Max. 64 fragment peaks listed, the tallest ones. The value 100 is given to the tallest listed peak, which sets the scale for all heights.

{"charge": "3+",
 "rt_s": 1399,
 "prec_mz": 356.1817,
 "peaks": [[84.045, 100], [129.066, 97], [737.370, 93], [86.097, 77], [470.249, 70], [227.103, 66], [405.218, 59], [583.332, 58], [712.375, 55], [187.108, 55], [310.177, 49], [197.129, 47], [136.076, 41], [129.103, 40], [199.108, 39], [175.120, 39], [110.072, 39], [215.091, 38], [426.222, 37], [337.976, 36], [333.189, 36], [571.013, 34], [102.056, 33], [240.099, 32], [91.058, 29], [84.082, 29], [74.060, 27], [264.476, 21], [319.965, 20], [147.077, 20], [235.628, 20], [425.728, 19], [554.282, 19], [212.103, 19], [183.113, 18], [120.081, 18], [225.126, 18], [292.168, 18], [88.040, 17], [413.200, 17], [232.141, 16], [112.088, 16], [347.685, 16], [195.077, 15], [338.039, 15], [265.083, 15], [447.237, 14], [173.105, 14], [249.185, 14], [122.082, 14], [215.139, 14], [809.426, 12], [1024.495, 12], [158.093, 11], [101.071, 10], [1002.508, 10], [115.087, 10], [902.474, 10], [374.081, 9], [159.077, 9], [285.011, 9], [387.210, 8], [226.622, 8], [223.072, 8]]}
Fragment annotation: y1 (175.120), y2 (232.141), y3 (333.189), y4 (470.249), y4(2+) (235.628), y5 (583.332), y5(2+) (292.168), y6 (712.375), y7 (809.426), y7(2+) (405.218), y1-NH3 (158.093), y4-H2O(2+) (226.622), y6-H2O(2+) (347.685), b2-H2O (240.099), a1 (102.056), immonium T (74.060), immonium E-H2O (84.045), immonium L/I (86.097), immonium Q (101.071), immonium H (110.072), immonium R-NH3 (112.088)
Matches:
* EQPEIHTGR 99%
Formula: C44H71N15O16; Precursor mass error: +2.8 ppm; Intensity explained: 40%; Bonds covered: 7 of 8; From protein: Zinc transporter 6 (SLC30A6, Q6NXT4); Residues: 128-136; Species: Homo sapiens

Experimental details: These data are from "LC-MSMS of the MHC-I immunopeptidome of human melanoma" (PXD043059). Origin (species): Homo sapiens. The sample: extract: MHC class I immunoprecipitated peptides. Peptides analyzed as is, no protease digest. Instrument | orbitrap.